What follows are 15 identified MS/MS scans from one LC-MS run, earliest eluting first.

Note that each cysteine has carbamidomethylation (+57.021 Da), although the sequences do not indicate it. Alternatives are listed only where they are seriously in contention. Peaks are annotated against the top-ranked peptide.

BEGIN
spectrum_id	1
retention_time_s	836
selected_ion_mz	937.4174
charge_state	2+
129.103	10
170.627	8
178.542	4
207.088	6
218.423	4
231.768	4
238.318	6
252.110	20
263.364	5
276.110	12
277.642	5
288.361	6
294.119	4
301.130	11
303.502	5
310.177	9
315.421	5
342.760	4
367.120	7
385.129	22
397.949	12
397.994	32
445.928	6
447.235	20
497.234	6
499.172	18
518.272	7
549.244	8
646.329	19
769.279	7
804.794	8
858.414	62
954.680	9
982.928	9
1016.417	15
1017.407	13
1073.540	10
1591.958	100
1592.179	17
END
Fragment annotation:
y2: 310.177
y3: 447.235
y4: 518.272
y5: 646.329
y7: 858.414
y9: 1073.540
b3: 385.129
b4: 499.172
b9: 1016.417
y1-H2O: 129.103
b3-H2O: 367.120
internal PDQAH: 549.244
Possible sequences:
1. SCHNSSQSKPDQAHYK: 0.99

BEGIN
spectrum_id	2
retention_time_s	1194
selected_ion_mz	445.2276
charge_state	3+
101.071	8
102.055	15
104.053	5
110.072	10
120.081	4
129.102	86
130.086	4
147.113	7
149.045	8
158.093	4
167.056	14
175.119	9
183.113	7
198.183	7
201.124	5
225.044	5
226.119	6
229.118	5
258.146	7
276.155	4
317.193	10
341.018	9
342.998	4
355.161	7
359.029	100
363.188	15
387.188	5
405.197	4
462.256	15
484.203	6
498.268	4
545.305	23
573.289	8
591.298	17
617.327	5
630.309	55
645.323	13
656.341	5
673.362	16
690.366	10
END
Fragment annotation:
y1: 175.119
y3: 317.193
y5: 545.305
y6: 673.362
y1-NH3: 158.093
y6-NH3: 656.341
b3-H2O: 405.197
Imm-Q: 101.071
Imm-E: 102.055
Imm-M: 104.053
Imm-H: 110.072
Imm-F: 120.081
Possible sequences:
1. KFM[Oxidation]THQVEAAR: 0.90

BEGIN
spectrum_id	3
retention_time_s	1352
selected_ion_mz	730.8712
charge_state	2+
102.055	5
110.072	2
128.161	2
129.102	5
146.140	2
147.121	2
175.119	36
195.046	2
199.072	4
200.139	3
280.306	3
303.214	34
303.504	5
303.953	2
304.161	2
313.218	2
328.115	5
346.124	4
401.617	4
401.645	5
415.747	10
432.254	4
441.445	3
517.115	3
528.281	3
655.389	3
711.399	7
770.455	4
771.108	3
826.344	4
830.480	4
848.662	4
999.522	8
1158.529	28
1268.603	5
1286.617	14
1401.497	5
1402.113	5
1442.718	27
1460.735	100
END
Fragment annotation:
y1: 175.119
y2: 303.214
y3: 432.254
y6: 830.480
y6++: 415.747
b3: 346.124
b10: 1158.529
b11: 1286.617
y8-NH3: 999.522
b2-H2O: 199.072
b3-H2O: 328.115
b11-H2O: 1268.603
a1: 102.055
precursor: 1460.735
internal LREE: 528.281
Possible sequences:
1. ESEVADLREEKR: 0.90

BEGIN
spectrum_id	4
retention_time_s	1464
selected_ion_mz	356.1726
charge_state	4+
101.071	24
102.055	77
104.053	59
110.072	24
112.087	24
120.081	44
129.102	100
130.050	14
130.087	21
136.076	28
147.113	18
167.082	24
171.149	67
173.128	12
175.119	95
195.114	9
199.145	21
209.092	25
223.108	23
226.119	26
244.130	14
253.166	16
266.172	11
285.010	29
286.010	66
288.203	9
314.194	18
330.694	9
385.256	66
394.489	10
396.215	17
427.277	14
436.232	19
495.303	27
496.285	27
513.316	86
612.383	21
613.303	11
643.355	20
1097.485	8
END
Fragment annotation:
y1: 175.119
y4++: 266.172
y5++: 330.694
y6++: 396.215
b2: 244.130
y2-NH3: 314.194
y3-NH3: 427.277
y5-NH3: 643.355
b2-H2O: 226.119
Imm-E: 102.055
Imm-M: 104.053
Imm-R-NH3: 112.087
Possible sequences:
1. DKEEEMESLRR: 0.98

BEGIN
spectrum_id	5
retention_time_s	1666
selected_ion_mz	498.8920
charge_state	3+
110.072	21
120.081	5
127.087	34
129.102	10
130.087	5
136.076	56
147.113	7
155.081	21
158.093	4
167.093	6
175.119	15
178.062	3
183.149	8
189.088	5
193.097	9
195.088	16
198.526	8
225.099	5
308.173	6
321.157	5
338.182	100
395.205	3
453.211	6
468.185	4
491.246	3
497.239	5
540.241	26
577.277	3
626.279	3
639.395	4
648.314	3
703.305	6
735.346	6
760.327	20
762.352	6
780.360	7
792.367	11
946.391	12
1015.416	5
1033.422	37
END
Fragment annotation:
y1: 175.119
y2: 338.182
y3: 453.211
y4: 540.241
y5: 703.305
y6: 760.327
y8: 946.391
y9: 1033.422
b2: 155.081
b8: 735.346
b9: 792.367
y1-NH3: 158.093
y2-NH3: 321.157
y9-H2O: 1015.416
a2: 127.087
internal GH-CO: 167.093
internal GH: 195.088
internal HS: 225.099
internal IGH: 308.173
internal IGHS: 395.205
Imm-H: 110.072
Imm-Y: 136.076
Possible sequences:
1. GPIGHSGEGYSDYR: 0.99

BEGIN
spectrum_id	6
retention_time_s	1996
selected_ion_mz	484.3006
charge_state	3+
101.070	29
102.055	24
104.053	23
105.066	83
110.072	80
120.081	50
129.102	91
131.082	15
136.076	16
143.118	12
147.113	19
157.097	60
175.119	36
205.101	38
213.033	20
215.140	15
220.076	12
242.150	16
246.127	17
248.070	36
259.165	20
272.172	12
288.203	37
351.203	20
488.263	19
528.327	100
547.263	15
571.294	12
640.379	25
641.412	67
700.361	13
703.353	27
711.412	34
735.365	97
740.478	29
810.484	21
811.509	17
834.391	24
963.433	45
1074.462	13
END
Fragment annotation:
y1: 175.119
y2: 272.172
y5: 528.327
y6: 641.412
y7: 740.478
y8: 811.509
b6: 640.379
b7: 711.412
b8: 810.484
internal LGA: 242.150
Possible sequences:
1. KANVNLAVLGAKPR: 0.90
Another precursor seems to contribute: SCIQEMTNHGFK (3+, m/z 484.55): y1 147.113, b2 248.070, y3 351.203, y4 488.263, y6 703.353, y7 834.391, y8 963.433

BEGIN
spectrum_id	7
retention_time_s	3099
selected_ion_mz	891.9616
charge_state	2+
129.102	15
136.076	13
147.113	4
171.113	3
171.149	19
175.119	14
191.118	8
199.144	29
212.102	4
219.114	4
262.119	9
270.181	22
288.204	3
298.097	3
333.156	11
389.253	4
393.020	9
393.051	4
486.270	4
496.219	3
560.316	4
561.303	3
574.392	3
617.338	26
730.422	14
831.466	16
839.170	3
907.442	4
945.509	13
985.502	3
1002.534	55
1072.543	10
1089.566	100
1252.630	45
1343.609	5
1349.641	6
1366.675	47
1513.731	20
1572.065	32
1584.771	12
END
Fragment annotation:
y1: 175.119
y2: 288.204
y3: 389.253
y5: 560.316
y6: 617.338
y7: 730.422
y8: 831.466
y9: 945.509
y10: 1002.534
y11: 1089.566
y12: 1252.630
y13: 1366.675
y14: 1513.731
y15: 1584.771
b2: 199.144
b3: 270.181
y4-NH3: 486.270
y10-NH3: 985.502
y11-NH3: 1072.543
y13-NH3: 1349.641
a2: 171.149
internal VA: 171.113
internal AF-CO: 191.118
internal AF: 219.114
internal FN: 262.119
internal AFN: 333.156
internal AFNY: 496.219
Imm-Y: 136.076
Possible sequences:
1. VVAFNYSGNTLGGNTLR: 0.99

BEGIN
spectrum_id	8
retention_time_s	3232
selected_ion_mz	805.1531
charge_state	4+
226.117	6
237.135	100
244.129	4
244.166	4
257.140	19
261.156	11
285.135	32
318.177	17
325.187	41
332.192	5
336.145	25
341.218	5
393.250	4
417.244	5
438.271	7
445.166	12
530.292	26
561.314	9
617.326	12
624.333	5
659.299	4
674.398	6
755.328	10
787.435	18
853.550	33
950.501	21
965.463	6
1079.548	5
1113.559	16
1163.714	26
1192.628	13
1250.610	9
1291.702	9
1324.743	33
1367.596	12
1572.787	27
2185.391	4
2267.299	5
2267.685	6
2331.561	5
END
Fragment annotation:
y2: 261.156
y3: 332.192
y5: 530.292
y6: 617.326
y8: 787.435
y9: 950.501
y10: 1113.559
y11: 1250.610
b2: 237.135
b5: 561.314
b6: 674.398
y2-NH3: 244.129
y5-NH3++: 257.140
internal PNL: 325.187
internal NLI: 341.218
internal PNLI: 438.271
internal PNLIAD: 624.333
Possible sequences:
1. VHPNLIADQIEMNHNQLHYYGLSPTANK: 0.90

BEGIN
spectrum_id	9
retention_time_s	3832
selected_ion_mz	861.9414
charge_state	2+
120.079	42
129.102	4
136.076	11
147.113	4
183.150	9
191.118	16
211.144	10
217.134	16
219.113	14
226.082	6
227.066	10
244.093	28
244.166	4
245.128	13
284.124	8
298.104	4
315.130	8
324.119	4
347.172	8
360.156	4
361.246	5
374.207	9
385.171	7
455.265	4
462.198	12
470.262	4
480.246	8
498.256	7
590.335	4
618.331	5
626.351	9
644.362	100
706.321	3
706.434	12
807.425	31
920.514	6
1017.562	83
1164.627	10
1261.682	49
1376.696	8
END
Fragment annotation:
y1: 147.113
y3: 361.246
y6: 644.362
y7: 807.425
y8: 920.514
y9: 1017.562
y10: 1164.627
y11: 1261.682
b2: 219.113
b3: 347.172
b4: 462.198
b6: 706.321
y1-H2O: 129.102
y6-H2O: 626.351
a2: 191.118
internal PL-CO: 183.150
internal PL: 211.144
internal PF-CO: 217.134
internal QD: 244.093
internal PF: 245.128
internal PGE: 284.124
internal AQD: 315.130
internal DPF: 360.156
internal PLY: 374.207
internal PGET: 385.171
internal PFPL: 455.265
internal PGETL: 498.256
internal PFPLY: 618.331
Imm-F: 120.079
Imm-Y: 136.076
Possible sequences:
1. FAQDPFPLYPGETLK: 0.99

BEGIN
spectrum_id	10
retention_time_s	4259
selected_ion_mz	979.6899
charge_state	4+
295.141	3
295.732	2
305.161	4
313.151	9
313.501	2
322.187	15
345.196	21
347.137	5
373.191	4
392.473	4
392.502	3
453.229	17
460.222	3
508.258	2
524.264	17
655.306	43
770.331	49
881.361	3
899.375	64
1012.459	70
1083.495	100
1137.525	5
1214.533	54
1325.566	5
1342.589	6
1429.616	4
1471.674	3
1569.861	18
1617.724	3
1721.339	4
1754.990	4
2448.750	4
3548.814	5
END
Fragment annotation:
y2: 322.187
y3: 453.229
y4: 524.264
y5: 655.306
y6: 770.331
y7: 899.375
y8: 1012.459
y9: 1083.495
y10: 1214.533
y11: 1342.589
y12: 1429.616
b4: 373.191
b5: 460.222
y2-NH3: 305.161
y7-H2O: 881.361
y11-NH3: 1325.566
a4: 345.196
internal PSQ-H2O: 295.141
internal PSQ: 313.151
internal SQM: 347.137
Possible sequences:
1. MGAISQTNCNFAGSHVGVSIGEDGPSQMALEDMAMFR: 0.90

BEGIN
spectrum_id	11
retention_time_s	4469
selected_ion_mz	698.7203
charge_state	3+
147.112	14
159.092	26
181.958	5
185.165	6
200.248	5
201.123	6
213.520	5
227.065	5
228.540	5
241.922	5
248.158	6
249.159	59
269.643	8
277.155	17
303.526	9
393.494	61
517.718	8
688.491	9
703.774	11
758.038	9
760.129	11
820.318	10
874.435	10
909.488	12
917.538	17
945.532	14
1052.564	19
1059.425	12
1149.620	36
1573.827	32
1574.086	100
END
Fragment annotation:
y1: 147.112
y2: 248.158
y7: 1052.564
y8: 1149.620
y13++: 909.488
b2: 277.155
b7: 945.532
a2: 249.159
a7: 917.538
Imm-W: 159.092
Possible sequences:
1. YLVLRNWPWWRLYTK: 0.90

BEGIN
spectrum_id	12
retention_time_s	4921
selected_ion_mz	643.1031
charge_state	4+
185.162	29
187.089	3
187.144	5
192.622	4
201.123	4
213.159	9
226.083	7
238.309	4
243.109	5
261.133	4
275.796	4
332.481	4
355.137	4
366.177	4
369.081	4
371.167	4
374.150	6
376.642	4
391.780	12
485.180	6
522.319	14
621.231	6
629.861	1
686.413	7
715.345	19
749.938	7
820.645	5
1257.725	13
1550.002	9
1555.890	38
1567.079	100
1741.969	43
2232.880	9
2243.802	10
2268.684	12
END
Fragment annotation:
y8++: 522.319
y10: 1257.725
y12++: 749.938
y13: 1555.890
y14: 1741.969
b2: 213.159
b6: 715.345
a2: 185.162
internal NQ: 243.109
internal MNQ: 374.150
Possible sequences:
1. IVEMNQLWGQLVDLITERKQR: 0.90

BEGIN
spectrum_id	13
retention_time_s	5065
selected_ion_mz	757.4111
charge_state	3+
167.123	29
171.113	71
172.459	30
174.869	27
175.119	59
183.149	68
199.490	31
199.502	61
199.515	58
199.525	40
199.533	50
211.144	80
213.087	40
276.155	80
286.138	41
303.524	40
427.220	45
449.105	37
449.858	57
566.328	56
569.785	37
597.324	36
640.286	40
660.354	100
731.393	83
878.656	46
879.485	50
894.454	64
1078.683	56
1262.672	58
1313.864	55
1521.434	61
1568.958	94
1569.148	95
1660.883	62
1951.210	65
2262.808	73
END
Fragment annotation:
y2: 276.155
y6: 660.354
y7: 731.393
y8: 894.454
b2: 171.113
b3: 286.138
b6: 597.324
internal DPLT: 427.220
internal PLLNQ: 566.328
Possible sequences:
1. AVDPLTPLLNQLTYAGLVDEK: 0.90

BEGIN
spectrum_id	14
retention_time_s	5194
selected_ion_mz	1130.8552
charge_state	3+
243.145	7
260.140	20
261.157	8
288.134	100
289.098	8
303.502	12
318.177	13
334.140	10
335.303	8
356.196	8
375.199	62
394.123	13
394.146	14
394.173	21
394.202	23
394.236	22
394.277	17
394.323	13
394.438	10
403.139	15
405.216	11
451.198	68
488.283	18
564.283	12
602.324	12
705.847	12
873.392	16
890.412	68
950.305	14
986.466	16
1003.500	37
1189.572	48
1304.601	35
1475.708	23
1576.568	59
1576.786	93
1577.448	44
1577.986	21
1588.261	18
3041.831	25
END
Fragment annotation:
y2: 261.157
y3: 318.177
y4: 375.199
y5: 488.283
y6: 602.324
y8: 890.412
y9: 1003.500
y10: 1189.572
y11: 1304.601
b2: 288.134
b3: 451.198
b4: 564.283
y2-H2O: 243.145
y8-NH3: 873.392
y9-NH3: 986.466
a2: 260.140
internal CQ: 289.098
internal FEG: 334.140
internal QNL: 356.196
internal CQN: 403.139
internal YIQ: 405.216
Possible sequences:
1. TWYIQGTCATNSSGLFEGLDWLCQNLGGKN: 0.90

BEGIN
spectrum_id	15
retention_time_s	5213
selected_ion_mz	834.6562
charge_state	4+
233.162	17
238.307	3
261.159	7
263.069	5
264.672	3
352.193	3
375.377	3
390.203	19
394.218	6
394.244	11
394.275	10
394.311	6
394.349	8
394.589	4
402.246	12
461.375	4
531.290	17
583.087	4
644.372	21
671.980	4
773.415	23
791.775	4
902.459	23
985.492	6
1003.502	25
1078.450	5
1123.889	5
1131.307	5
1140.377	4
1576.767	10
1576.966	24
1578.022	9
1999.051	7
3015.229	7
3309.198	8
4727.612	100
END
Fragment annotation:
y3: 402.246
y4: 531.290
y5: 644.372
y6: 773.415
y7: 902.459
y8: 1003.502
b2: 261.159
b3: 390.203
b16++: 985.492
a2: 233.162
Possible sequences:
1. FLEIYKDEAERFDTVLM[Oxidation]DTTEELEQVR: 0.90

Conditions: The sample was prepared from Schistosoma mansoni. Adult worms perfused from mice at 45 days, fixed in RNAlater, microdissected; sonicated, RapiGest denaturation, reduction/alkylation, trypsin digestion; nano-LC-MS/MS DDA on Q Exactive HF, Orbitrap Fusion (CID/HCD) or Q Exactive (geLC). Recorded for this sample: material: esophageal fragment; time: adult, 45 days after mouse infection. The sample was digested using trypsin.